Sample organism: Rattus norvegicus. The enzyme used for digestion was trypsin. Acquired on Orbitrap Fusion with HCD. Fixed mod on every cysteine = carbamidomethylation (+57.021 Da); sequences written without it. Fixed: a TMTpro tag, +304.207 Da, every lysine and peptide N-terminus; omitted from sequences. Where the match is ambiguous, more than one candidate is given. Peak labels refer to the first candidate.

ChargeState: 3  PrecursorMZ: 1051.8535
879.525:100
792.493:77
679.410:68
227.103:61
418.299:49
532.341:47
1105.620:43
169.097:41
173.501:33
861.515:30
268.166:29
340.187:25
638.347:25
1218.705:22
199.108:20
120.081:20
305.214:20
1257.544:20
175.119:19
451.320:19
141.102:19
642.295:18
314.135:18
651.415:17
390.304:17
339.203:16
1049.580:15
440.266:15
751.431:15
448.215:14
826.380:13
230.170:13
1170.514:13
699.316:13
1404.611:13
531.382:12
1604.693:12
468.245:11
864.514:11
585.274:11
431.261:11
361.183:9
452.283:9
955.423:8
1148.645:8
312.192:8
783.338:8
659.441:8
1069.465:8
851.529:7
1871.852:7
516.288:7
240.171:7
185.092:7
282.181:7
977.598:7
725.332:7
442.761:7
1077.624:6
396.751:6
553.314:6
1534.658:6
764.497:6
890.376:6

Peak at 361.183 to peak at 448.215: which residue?
That is a gap of 87.032, so it matches serine (S) (residue mass 87.032).

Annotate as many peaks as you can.
120.081 (F immonium), 141.102 (internal PA-CO), 169.097 (internal PA), 175.119 (y1), 185.092 (internal SP), 199.108 (internal PE-CO), 227.103 (internal PE), 268.166 (internal PAV), 282.181 (internal LPA), 305.214 (whole tag), 314.135 (internal SPE), 339.203 (internal PAVA), 340.187 (internal PEL), 361.183 (y3), 390.304 (a1), 418.299 (b1), 448.215 (y4), 468.245 (internal PAVAE), 532.341 (b2), 585.274 (y5), 642.295 (y6), 651.415 (a3), 679.410 (b3), 725.332 (y7-CH4SO), 764.497 (a4), 792.493 (b4), 826.380 (y8-CH4SO), 851.529 (a5), 861.515 (b5-H2O), 879.525 (b5), 890.376 (y8), 955.423 (y9-CH4SO), 1069.465 (y10-CH4SO), 1077.624 (a7), 1105.620 (b7), 1170.514 (y11-CH4SO), 1218.705 (b8), 1257.544 (y12-CH4SO), 1404.611 (y13-CH4SO), 1604.693 (y15-CH4SO), 1871.852 (y18-CH4SO)

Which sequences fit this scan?
LNFLSPELPAVAEFSTNETM[Oxidation]GHSADR (99%)